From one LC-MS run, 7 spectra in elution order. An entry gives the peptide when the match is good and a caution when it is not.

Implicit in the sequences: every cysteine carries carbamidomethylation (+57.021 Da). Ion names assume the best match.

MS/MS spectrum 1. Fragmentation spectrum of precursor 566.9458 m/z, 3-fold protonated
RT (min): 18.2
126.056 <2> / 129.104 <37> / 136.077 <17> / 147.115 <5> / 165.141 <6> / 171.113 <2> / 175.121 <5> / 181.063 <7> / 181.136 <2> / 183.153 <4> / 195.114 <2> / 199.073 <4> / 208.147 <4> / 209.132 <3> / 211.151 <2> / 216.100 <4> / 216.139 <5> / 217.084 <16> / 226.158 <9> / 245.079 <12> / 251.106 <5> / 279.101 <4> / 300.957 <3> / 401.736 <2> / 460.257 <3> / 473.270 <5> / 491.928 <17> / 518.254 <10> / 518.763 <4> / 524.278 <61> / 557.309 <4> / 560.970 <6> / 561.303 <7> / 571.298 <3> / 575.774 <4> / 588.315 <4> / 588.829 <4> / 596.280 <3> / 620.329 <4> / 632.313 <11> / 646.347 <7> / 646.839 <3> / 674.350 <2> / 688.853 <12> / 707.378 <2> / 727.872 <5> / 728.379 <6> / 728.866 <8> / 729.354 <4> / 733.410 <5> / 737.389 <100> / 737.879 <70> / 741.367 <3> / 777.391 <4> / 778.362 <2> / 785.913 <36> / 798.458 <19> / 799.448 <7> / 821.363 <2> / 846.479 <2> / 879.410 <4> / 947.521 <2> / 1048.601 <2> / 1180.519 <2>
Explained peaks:
* 147.12 = y1 +K
* 460.26 = y4 +GQQ
* 588.32 = y5 +Q
* 798.46 = y7 +PI
* 588.83 = y10 2+ +YSK
* 646.35 = y11 2+ +D
* 727.87 = y12 2+ +Y
* 245.08 = b2 +DE
* 129.10 = y1-H2O
* 571.30 = y5-NH3
* 217.08 = a2
* 136.08 = immonium Y
* 728.38 = y12 2+ isotope
Peptide: DEYDYSKPIQGQQK [fairly confident]
Mods: none
Molecular formula: C74H111N19O27
Bonds covered: 7 of 13

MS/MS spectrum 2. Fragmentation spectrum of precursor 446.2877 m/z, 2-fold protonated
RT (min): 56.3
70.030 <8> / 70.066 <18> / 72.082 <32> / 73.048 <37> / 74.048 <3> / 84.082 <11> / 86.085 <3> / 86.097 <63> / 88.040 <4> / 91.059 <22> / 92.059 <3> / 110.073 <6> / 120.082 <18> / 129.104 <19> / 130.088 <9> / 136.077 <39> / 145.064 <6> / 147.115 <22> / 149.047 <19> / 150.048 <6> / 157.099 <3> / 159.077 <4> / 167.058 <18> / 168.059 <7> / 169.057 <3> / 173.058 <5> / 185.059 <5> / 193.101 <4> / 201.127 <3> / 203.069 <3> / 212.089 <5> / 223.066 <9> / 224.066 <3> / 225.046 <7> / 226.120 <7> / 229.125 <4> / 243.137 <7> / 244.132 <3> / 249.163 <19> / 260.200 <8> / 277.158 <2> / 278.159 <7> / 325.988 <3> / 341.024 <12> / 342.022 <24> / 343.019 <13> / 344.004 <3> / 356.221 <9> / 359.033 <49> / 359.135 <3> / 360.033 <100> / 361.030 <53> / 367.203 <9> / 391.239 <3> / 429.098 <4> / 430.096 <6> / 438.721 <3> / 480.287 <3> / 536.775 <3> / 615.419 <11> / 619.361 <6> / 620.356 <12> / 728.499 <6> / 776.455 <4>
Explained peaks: no ion series assigned
Peptide: none found

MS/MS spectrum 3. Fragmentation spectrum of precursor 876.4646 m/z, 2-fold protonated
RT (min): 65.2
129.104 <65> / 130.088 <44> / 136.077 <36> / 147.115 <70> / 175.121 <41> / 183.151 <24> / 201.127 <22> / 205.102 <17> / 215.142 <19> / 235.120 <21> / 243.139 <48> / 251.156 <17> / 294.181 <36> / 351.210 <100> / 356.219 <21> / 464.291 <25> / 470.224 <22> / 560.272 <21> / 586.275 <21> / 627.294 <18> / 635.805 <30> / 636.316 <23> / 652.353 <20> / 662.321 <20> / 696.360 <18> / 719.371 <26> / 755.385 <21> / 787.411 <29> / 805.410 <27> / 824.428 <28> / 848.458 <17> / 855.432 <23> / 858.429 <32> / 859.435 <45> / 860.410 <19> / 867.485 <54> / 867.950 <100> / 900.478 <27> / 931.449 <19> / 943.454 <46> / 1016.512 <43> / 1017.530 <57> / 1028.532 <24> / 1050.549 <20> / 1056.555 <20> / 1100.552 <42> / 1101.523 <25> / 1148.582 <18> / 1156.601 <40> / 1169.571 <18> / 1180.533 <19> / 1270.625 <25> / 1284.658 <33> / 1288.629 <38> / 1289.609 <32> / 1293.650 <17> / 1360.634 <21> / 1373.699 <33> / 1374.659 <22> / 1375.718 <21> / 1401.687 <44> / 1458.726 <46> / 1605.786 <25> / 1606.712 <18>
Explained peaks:
* 147.12 = y1 +K
* 294.18 = y2 +F
* 351.21 = y3 +G
* 464.29 = y4 +I
* 1056.56 = y9
* 696.36 = b6
* 824.43 = b7 +Q
* 1100.55 = b9 +FE
* 1288.63 = b11 +ST
* 1401.69 = b12 +I
* 1458.73 = b13 +G
* 1605.79 = b14 +F
* 129.10 = y1-H2O
* 130.09 = y1-NH3
* 1169.57 = b10-H2O
* 1270.63 = b11-H2O
* 635.81 = b11-H2O 2+
* 867.95 = parent-NH3 2+
Peptide: RPAELEQFESTIGFK [confident]
Mods: none
Molecular formula: C79H122N20O25
Bonds covered: 7 of 14

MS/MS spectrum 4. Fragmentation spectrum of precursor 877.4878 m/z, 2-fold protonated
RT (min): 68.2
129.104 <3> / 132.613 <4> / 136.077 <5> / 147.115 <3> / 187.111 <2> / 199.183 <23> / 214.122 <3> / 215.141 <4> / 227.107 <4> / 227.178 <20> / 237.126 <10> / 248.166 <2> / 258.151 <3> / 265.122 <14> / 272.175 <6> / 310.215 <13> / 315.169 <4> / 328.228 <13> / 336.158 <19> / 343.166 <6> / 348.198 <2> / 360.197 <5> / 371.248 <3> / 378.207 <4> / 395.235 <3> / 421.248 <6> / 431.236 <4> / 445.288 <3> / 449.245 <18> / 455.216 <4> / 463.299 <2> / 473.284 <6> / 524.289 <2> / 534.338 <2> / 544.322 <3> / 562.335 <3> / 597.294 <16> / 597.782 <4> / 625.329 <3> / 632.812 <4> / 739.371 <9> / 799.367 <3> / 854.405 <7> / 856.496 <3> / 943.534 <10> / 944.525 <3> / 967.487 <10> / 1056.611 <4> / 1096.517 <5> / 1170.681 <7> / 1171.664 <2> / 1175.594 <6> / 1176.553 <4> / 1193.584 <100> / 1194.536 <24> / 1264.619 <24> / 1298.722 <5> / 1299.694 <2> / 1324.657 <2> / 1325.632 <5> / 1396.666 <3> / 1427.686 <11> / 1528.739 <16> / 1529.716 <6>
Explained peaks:
* 272.18 = y2 +PR
* 371.25 = y3 +V
* 856.50 = y8
* 943.53 = y9 +S
* 1056.61 = y10 +L
* 1298.72 = y12 +QN
* 214.12 = b2 +VN
* 343.17 = b3 +E
* 967.49 = b9-H2O
* 315.17 = a3
Peptide: VNELQNLSSAEVVVPR [fairly confident]
Mods: none
Molecular formula: C75H128N22O26
Bonds covered: 8 of 15

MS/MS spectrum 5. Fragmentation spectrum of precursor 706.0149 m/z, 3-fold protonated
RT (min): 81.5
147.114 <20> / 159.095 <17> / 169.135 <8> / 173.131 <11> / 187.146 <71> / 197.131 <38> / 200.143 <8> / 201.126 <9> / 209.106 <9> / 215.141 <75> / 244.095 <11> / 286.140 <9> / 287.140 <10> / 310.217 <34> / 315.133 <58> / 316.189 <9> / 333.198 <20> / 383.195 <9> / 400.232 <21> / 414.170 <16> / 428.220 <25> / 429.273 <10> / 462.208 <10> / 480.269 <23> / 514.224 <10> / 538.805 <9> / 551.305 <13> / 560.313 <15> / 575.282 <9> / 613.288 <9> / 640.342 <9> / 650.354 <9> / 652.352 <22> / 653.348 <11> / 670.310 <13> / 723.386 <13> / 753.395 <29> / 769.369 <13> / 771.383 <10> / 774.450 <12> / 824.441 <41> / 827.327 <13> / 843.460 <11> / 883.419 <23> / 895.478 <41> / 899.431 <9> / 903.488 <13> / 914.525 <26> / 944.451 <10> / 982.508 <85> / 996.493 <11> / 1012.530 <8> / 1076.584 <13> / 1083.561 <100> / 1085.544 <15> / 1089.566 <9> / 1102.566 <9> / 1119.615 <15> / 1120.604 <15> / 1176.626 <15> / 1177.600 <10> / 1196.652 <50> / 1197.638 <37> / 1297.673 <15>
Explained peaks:
* 147.11 = y1 +K
* 774.45 = y6
* 903.49 = y7 +E
* 1089.57 = y8 +W
* 1176.63 = y9 +S
* 771.38 = y12 2+ +DHL
* 827.33 = b7
* 414.17 = b7 2+
* 514.22 = b9 2+ +LS
* 159.10 = immonium W
Peptide: DDDKTDHLSWEWNLTIK [leaning]

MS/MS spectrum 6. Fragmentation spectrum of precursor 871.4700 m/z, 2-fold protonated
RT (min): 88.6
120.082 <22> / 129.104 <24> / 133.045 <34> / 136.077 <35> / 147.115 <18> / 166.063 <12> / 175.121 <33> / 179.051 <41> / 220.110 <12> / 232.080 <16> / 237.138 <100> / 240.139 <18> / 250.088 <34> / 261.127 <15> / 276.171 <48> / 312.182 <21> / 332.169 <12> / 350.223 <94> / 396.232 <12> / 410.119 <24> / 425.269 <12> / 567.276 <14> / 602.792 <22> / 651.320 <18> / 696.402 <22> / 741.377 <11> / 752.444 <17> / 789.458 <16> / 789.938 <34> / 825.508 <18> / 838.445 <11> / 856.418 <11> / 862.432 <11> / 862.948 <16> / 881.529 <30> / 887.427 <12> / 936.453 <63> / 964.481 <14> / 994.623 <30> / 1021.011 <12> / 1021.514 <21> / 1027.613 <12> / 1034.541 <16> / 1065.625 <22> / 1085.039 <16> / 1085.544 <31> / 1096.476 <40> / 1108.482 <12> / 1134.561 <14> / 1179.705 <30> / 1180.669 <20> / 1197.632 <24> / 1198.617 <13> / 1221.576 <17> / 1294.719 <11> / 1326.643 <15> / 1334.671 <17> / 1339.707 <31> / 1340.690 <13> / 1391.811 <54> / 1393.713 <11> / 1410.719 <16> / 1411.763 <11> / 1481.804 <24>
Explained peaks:
* 175.12 = y1 +R
* 312.18 = y2 +H
* 425.27 = y3 +I
* 881.53 = y7
* 994.62 = y8 +L
* 1179.71 = y10 +NA
* 1339.71 = y11 +C
* 1481.80 = y13 +AA
* 789.94 = y14 2+ +P
* 261.13 = b2 +YP
* 332.17 = b3 +A
* 862.95 = parent-NH3 2+
* 240.14 = int. PAA
* 133.05 = immonium C(cam)
* 136.08 = immonium Y
Peptide: YPAACNALETLLIHR [confident]
Mods: only the fixed ones
Molecular formula: C77H124N22O22S
Bonds covered: 10 of 14

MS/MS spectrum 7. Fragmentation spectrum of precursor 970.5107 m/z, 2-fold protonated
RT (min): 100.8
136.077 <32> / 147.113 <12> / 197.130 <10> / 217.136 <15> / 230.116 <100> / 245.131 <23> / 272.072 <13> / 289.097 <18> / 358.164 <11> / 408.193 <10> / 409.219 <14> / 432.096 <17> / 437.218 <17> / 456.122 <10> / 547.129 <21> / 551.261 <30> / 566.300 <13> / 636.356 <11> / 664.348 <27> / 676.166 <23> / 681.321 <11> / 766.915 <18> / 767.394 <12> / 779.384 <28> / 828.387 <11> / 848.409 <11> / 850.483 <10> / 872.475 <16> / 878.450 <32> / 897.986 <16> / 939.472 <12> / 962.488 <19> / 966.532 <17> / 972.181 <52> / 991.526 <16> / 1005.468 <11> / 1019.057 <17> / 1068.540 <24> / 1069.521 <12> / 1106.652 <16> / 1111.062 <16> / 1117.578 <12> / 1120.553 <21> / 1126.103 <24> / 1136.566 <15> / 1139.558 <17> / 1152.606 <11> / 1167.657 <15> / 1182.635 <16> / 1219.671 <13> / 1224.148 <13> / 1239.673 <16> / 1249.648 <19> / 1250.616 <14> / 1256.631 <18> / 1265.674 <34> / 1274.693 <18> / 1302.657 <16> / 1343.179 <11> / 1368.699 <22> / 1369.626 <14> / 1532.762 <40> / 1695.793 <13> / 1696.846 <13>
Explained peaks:
* 147.11 = y1 +K
* 1136.57 = y9
* 1249.65 = y10 +L
* 766.92 = y13 2+ +PSV
* 245.13 = b2 +FP
* 408.19 = b3 +Y
* 217.14 = a2
* 136.08 = immonium Y
Peptide: FPYPSVLNEEQTQFLK [leaning]

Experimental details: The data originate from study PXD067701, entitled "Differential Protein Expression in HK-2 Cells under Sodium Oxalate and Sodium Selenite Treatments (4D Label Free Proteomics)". The sample was taken from Homo sapiens. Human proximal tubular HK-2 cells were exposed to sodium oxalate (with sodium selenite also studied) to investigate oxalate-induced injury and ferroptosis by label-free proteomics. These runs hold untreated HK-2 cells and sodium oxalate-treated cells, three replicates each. Experimental condition: strain: HK-2; material: cells; treatment: sodium oxalate. The digest was prepared with trypsin. Fragmentation by HCD; spectra measured on Q Exactive.